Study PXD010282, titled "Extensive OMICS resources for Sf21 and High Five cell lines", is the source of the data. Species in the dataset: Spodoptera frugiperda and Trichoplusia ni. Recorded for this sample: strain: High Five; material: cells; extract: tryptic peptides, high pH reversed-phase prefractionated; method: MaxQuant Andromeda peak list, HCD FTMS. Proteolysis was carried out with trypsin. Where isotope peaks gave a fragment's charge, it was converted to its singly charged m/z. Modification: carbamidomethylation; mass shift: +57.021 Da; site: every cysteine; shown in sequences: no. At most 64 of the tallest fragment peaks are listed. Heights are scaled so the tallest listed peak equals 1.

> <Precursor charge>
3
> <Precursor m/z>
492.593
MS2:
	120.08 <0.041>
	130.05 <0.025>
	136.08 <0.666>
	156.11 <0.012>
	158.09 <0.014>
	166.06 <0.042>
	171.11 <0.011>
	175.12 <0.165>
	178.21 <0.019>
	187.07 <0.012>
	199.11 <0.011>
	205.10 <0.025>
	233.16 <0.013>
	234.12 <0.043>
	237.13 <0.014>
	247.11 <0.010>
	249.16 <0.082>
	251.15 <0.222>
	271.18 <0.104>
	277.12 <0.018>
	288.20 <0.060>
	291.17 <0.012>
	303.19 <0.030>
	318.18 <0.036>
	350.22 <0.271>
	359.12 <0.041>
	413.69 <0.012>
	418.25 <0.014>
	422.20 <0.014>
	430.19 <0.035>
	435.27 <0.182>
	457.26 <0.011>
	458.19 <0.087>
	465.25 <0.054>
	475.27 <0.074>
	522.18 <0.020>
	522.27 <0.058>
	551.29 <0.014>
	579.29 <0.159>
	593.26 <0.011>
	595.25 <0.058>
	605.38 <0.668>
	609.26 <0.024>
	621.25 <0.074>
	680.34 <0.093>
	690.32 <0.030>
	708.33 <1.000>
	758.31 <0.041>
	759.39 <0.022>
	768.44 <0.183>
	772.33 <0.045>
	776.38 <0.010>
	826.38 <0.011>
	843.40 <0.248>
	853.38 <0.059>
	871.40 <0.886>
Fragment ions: 175.12 [y1 +R]; 288.20 [y2 +I]; 435.27 [y3 +F]; 605.38 [y5 +IG]; 303.19 [y5²⁺]; 768.44 [y6 +Y]; 251.15 [b2 +IH]; 350.22 [b3 +V]; 465.25 [b4 +N[+0.9840]]; 522.27 [b5 +G]; 579.29 [b6 +G]; 708.33 [b7 +E]; 871.40 [b8 +Y]; 158.09 [y1-NH3]; 271.18 [y2-NH3]; 418.25 [y3-NH3]; 475.27 [y4-NH3]; 690.32 [b7-H2O]; 853.38 [b8-H2O]; 551.29 [a6]; 680.34 [a7]; 843.40 [a8]; 171.11 [int(IG)]; 187.07 [int(GE)]; 205.10 [int(GF)]; 237.13 [int(HV)]; 318.18 [int(IGF)]; 359.12 [int(N[+0.9840]GGE)]; 120.08 [Imm-F]; 136.08 [Imm-Y]
Sequence: IHVN[+0.9840]GGEYIGFIR
How sure: very high
Next best: nothing close
Modified residues: deamidation on N4; Monoisotopic mass: 1474.7569 Da; Matched intensity: 88%; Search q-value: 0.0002